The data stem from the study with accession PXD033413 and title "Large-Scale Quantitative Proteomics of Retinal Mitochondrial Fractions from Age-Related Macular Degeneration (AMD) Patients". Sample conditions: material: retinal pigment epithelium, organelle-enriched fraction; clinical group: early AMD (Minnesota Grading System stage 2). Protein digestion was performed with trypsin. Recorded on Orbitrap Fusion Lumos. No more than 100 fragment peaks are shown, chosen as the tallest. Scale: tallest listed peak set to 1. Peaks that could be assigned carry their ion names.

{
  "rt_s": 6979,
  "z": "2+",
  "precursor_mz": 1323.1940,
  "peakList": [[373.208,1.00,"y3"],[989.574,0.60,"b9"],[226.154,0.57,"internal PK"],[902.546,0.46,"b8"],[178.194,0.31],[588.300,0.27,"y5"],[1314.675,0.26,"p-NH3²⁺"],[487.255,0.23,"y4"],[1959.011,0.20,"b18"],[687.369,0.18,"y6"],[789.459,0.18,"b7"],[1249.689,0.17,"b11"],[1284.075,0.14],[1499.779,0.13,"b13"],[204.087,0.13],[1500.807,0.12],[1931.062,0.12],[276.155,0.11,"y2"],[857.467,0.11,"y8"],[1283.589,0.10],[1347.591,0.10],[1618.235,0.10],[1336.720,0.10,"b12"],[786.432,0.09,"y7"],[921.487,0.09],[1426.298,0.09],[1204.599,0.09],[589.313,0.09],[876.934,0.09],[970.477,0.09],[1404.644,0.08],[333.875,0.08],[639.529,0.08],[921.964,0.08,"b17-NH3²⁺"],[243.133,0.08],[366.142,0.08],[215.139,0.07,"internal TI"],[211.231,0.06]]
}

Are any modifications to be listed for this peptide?
Nope.

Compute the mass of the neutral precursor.
2644.373 Da, found by subtracting 1.00728 from the m/z and multiplying the difference by 2.

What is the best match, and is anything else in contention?
RYTIAALLSPYSYSTTAVVTNPKE
Confidence: 0.99
Close rivals: none

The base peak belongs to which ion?
mz=373.208; ion=y3; description=the last 3 residues (PKE), charge 1+

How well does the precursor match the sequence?
We calculate m/z 1323.1947, so the error is -0.5 ppm.

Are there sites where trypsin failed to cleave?
Total missed: 2 (after R1 and K23).

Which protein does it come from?
Transthyretin (TTR, P02766), residues 124 to 147.